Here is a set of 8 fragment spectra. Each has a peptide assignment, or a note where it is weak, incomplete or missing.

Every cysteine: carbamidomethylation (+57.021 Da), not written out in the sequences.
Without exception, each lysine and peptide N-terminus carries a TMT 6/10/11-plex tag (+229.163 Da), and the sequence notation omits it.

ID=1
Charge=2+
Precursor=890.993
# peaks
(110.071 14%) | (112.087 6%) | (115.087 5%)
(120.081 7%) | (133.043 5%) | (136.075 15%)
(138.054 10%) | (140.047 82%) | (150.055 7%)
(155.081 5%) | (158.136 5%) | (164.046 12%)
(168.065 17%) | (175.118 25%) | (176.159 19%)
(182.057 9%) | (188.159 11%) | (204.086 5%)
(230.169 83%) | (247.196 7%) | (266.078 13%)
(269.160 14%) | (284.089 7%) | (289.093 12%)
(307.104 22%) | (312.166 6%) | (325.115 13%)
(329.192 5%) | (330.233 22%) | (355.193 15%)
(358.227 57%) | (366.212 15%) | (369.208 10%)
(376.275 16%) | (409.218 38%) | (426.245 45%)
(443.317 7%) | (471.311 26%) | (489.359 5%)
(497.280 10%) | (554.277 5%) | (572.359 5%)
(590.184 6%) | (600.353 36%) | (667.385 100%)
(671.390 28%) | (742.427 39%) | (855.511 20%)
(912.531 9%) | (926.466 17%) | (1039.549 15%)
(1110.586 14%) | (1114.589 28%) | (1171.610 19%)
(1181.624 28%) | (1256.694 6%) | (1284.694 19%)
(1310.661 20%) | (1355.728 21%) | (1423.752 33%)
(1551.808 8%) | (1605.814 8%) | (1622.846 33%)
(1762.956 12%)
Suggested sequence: QLEAALGPDGIASPGR, firm
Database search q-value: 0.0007 | Termini: one end was not made by the enzyme
Fragment matches:
ion	m/z
y1	175.118
y3	329.192
y10	926.466
y11	1039.549
y12	1110.586
y14	1310.661
y15	1423.752
b1	358.227
b2	471.311
b3	600.353
b4	671.390
b5	742.427
b6	855.511
b7	912.531
b10	1181.624
y3-NH3	312.166
a1	330.233
a2	443.317
a3	572.359
immonium R-NH3	112.087
tag ion	230.169

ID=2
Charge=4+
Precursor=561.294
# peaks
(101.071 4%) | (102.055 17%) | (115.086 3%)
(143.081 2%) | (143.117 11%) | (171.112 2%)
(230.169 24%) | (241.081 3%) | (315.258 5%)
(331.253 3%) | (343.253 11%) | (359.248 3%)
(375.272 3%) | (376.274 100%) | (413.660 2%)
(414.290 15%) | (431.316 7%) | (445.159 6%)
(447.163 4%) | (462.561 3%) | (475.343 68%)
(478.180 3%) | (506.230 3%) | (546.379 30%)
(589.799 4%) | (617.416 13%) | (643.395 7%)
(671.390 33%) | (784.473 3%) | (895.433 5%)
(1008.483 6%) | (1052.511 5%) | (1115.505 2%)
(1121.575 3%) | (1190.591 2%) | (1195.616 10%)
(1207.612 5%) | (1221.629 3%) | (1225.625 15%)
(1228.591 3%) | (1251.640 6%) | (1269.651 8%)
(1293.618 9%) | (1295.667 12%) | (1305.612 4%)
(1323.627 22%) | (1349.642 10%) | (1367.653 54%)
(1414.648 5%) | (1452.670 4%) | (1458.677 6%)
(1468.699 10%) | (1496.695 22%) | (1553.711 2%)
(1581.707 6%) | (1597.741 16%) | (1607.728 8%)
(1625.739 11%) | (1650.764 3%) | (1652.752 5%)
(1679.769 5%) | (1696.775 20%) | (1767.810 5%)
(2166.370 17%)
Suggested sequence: IAQEITELSDEEAAVK plus a calcium ion in place of two protons (+37.947 Da), site not determined, good
Fragment matches:
ion	m/z
y1	376.274
y2	475.343
y3	546.379
y4	617.416
y8	1115.505
y9	1228.591
y11	1458.677
b1	343.253
b2	414.290
b4	671.390
b5	784.473
b10	1367.653
b11	1496.695
b12	1625.739
b13	1696.775
b14	1767.810
y1-NH3	359.248
y7-NH3++	506.230
b10-H2O	1349.642
b12-H2O	1607.728
a1	315.258
a4	643.395
a11	1468.699
a12	1597.741
precursor++	1121.575
int AA-CO	115.086
int AA	143.081
int AV-CO	143.117
int AV	171.112
immonium Q	101.071
immonium E	102.055
tag ion	230.169

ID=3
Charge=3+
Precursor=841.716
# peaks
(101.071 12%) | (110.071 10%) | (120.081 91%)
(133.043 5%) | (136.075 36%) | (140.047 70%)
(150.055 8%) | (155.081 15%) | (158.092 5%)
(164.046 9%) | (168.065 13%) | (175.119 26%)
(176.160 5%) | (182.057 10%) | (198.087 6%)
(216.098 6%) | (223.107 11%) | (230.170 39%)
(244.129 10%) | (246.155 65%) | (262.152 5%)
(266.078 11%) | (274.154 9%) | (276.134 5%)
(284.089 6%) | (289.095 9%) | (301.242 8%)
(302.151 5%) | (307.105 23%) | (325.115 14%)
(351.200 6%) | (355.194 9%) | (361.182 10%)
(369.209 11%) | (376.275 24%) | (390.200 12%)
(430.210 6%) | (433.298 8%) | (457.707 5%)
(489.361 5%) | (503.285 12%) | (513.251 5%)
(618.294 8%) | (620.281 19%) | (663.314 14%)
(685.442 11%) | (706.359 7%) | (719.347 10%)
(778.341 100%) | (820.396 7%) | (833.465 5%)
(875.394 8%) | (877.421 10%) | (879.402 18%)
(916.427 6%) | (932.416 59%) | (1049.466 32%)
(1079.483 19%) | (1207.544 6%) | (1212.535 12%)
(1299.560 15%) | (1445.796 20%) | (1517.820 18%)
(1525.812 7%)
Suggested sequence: CLCDPGFQSYNGGTVCVDSR via the M+2 peak, good; alternatively CLCDPGFQSYN[Deamidated]GGTVCVDSR via the M+1 peak, speculative
The 1 Da shift has two readings: isotope or deamidation.
Fragment matches, assuming the first:
ion	m/z
y1	175.119
y2	262.152
b1	390.200
b2	503.285
b3	663.314
b4	778.341
b5	875.394
b6	932.416
b7	1079.483
b8	1207.544
y1-NH3	158.092
int GGT-H2O	198.087
int GGT	216.098
int PGF	302.151
int PGFQ	430.210
immonium Q	101.071
immonium F	120.081
immonium C(cam)	133.043
immonium Y	136.075
tag ion	230.170

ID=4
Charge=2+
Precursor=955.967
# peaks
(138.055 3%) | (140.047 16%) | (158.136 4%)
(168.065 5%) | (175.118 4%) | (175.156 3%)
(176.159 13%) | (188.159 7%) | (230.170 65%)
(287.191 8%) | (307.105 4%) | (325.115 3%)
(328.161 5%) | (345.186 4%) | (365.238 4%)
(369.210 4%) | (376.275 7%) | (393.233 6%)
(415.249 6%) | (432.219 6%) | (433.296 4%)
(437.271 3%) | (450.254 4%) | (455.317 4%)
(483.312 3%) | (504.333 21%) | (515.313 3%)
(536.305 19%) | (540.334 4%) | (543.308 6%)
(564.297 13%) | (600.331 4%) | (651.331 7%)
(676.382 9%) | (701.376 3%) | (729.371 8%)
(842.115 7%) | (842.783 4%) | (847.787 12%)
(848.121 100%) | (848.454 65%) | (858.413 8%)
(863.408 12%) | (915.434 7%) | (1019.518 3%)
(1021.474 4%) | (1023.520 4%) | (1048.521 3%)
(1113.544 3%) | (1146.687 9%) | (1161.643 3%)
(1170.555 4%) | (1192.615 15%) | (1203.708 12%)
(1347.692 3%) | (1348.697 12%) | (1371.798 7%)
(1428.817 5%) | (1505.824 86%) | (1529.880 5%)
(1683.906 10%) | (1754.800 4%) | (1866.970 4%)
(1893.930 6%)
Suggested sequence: YGNPTQGTPDDCK, good
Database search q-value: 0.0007 | Termini: one end was not made by the enzyme
Fragment matches:
ion	m/z
y1	376.275
y2	536.305
y3	651.331
y5	863.408
y7	1021.474
b1	393.233
b2	450.254
b3	564.297
b8	1048.521
a1	365.238
tag ion	230.170

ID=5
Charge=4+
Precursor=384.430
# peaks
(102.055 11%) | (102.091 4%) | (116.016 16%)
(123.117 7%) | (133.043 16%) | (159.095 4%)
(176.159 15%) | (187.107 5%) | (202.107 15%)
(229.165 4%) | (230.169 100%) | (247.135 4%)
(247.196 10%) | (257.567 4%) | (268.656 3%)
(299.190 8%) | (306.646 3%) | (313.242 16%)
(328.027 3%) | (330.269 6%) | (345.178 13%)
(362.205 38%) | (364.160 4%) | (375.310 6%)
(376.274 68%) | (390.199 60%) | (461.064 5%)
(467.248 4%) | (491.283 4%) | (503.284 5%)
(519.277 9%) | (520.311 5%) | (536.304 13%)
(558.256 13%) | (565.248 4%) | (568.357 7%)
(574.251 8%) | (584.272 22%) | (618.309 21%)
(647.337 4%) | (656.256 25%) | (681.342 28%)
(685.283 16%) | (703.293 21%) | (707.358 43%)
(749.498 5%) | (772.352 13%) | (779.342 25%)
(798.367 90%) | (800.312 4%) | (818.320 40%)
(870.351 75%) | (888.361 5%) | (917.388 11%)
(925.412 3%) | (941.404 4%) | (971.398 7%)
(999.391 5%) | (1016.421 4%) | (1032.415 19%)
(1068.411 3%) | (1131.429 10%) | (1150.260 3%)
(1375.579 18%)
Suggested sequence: CLDVDECK + a calcium ion in place of two protons (+37.947 Da) (site open), tentative; alternatively CIDVDECK with a calcium ion in place of two protons (+37.947 Da); the site is not settled, tentative
Mass alone cannot separate the I and L versions.
Fragment matches, assuming the first:
ion	m/z
y1	376.274
y2	536.304
y2++	268.656
y4	818.320
y5	917.388
y6	1032.415
b1	390.199
b2	503.284
b3	618.309
b5	870.351
b6	999.391
y2-NH3	519.277
y3-H2O	647.337
y4-H2O	800.312
a1	362.205
a6	971.398
immonium E	102.055
immonium C(cam)	133.043
tag ion	230.169

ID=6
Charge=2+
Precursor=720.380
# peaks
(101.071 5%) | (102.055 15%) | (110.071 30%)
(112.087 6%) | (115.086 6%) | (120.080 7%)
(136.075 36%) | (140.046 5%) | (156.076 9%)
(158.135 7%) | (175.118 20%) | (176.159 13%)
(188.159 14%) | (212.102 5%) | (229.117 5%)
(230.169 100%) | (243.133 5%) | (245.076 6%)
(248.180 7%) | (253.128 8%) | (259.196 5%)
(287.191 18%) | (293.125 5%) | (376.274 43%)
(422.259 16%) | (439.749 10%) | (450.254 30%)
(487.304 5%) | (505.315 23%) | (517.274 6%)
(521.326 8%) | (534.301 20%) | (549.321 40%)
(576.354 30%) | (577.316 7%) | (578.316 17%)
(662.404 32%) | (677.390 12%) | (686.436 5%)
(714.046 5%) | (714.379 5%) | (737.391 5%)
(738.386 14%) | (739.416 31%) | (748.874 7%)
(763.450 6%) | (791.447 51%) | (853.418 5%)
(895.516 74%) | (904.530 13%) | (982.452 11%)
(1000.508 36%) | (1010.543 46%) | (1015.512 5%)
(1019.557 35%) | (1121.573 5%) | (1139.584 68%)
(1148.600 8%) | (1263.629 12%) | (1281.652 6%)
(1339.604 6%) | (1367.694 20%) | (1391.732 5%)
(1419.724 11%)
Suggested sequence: GYVLELDEDR via the M+2 peak, firm
Fragment matches:
ion	m/z
y1	175.118
b1	287.191
b2	450.254
b3	549.321
b4	662.404
b5	791.447
b6	904.530
b7	1019.557
b8	1148.600
b9	1263.629
a1	259.196
a2	422.259
a3	521.326
a5	763.450
immonium E	102.055
immonium R-NH3	112.087
immonium Y	136.075
tag ion	230.169

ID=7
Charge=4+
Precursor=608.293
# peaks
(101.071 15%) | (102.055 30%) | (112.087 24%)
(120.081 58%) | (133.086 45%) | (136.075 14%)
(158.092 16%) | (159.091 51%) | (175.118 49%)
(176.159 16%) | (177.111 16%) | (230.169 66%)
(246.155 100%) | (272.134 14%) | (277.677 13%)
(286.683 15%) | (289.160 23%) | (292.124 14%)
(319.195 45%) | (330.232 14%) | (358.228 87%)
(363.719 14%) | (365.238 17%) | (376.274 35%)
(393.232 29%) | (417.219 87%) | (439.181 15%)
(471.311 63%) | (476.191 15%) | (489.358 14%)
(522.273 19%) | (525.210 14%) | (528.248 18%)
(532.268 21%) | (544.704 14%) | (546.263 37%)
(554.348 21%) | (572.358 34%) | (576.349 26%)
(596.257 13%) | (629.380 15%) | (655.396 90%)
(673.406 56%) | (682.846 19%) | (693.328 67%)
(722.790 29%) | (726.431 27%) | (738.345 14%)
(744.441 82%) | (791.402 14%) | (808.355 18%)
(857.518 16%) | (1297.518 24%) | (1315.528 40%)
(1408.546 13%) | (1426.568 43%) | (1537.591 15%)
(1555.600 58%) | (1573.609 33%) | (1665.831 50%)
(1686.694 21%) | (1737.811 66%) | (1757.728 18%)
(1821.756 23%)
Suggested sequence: QLTTAIEEGAVGGQDFEGAGGR plus a potassium ion in place of a proton (+37.956 Da), site not determined, good
Fragment matches:
ion	m/z
y1	175.118
y3	289.160
y5	417.219
y6	546.263
y7	693.328
y11++	544.704
y14	1315.528
y15++	722.790
y16	1573.609
y17	1686.694
y18	1757.728
b1	358.228
b2	471.311
b3	572.358
b4	673.406
b5	744.441
b6	857.518
b15	1737.811
y1-NH3	158.092
y3-NH3	272.134
y6-H2O	528.248
y14-H2O	1297.518
y15-H2O	1426.568
y16-H2O	1555.600
b3-H2O	554.348
b4-H2O	655.396
b5-H2O	726.431
a1	330.232
immonium Q	101.071
immonium E	102.055
immonium R-NH3	112.087
immonium F	120.081
tag ion	230.169

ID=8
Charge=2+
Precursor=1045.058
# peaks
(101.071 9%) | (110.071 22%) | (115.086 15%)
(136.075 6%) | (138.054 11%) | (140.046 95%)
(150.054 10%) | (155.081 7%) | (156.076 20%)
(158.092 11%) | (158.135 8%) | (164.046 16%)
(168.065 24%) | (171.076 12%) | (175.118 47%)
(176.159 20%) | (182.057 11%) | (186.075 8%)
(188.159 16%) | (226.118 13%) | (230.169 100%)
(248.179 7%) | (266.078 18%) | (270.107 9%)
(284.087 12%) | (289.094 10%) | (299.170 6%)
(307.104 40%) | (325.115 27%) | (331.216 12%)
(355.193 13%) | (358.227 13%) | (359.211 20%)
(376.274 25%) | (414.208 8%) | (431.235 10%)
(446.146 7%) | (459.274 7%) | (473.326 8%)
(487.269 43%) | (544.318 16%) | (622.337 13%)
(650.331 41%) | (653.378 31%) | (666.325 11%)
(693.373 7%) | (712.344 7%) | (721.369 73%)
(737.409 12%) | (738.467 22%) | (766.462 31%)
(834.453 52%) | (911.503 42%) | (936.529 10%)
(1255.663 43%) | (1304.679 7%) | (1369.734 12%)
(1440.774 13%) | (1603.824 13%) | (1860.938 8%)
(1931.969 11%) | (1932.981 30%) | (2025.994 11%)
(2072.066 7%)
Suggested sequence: QQ[Deamidated]YALPDGSIIEIGQAR, fair; alternatively Q[Deamidated]QYALPDGSIIEIGQAR, speculative
Positional isomers that this scan does not fully resolve.
Fragment matches, assuming the first:
ion	m/z
y1	175.118
y4	431.235
y5	544.318
y12	1255.663
b1	358.227
b2	487.269
b3	650.331
b4	721.369
b5	834.453
y1-NH3	158.092
y4-NH3	414.208
a2	459.274
a3	622.337
a4	693.373
int PDG	270.107
int IGQ	299.170
immonium Q	101.071
immonium Y	136.075
tag ion	230.169

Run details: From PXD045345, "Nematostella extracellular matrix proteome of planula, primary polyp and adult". Sample origin: Nematostella vectensis. Cleaved with trypsin. For these measurements the instrument was Q Exactive.